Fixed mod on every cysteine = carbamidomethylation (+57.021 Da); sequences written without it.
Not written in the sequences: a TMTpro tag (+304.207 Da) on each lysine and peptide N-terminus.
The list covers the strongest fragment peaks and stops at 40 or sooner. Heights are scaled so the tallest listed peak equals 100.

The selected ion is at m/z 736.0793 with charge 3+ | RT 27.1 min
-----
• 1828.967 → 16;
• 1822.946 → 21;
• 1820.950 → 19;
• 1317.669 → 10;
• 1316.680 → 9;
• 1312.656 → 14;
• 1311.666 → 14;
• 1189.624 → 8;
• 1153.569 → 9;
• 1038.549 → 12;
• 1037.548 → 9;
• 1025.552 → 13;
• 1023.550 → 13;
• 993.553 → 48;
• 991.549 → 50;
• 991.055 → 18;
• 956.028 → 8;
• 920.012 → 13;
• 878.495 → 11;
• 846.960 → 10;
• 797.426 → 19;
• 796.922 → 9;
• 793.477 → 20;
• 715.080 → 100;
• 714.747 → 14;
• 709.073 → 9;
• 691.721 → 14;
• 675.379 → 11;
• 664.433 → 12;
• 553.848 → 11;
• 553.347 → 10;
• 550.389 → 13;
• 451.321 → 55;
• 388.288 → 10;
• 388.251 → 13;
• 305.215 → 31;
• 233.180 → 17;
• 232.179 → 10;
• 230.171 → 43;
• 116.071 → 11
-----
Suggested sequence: M[+15.9949]LGKDEDENVK, probability 90%
Modifications: oxidation on M1; Molecular formula: C76[13C]21H163N17[15N]6O31S; Calculated monoisotopic mass: 2205.2133 Da; Backbone bonds with an ion: 5 of 10; Protein match: Nucleolar protein 14 (NOP14, P78316); Taxon: Homo sapiens; Order not fixed by the main ion series: M1-D5, E6-D7
Peak assignments: 451.32 y1 | 305.22 whole tag | 793.48 y4 | 714.75 parent-CH4SO^3 | 550.39 y2 | 664.43 y3 | 1038.55 y6 13C | 1037.55 y6

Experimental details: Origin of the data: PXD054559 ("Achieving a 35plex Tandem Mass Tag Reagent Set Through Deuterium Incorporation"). The sample was taken from Homo sapiens. Sample details: material: cells. The digestion used trypsin. The fragmentation method was HCD.